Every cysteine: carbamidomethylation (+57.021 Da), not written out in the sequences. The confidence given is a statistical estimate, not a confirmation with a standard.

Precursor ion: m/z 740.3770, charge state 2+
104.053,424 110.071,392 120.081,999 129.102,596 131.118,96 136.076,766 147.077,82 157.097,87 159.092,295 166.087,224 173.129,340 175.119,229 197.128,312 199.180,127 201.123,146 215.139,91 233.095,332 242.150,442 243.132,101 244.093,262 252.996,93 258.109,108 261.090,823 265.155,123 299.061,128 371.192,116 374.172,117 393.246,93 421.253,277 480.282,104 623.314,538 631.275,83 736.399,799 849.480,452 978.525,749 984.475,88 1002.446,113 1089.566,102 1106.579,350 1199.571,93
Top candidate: MELQELLSDFVR (99%)
PTMs: none
Precursor mass error: -3.0 ppm
Bonds covered: 8 of 11
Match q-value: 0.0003
Measured neutral mass: 1478.739 Da
Order taken from the database: M1-E2, S8-D9, F10-V11
Fragment assignments:
- imm. F, 120.081
- b2, 261.090
- y6, 736.399
- y8, 978.525
- y5, 623.314
- y7, 849.480
- internal-LQ, 242.150
- imm. M, 104.053
- y9, 1106.579
- internal-LS-CO, 173.129
- a2, 233.095
- y3, 421.253
- y1, 175.119
- internal-LS, 201.123
- b3, 374.172
- internal-ELQ, 371.192
- internal-QE, 258.109
- internal-EL, 243.132
- internal-EL-CO, 215.139
- b5, 631.275

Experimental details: The sample was taken from Nematostella vectensis. Protein digestion was performed with trypsin. Instrument of acquisition: Q Exactive. Peaks come from MaxQuant's processed lists, in which most multiply charged fragments are given as 1+.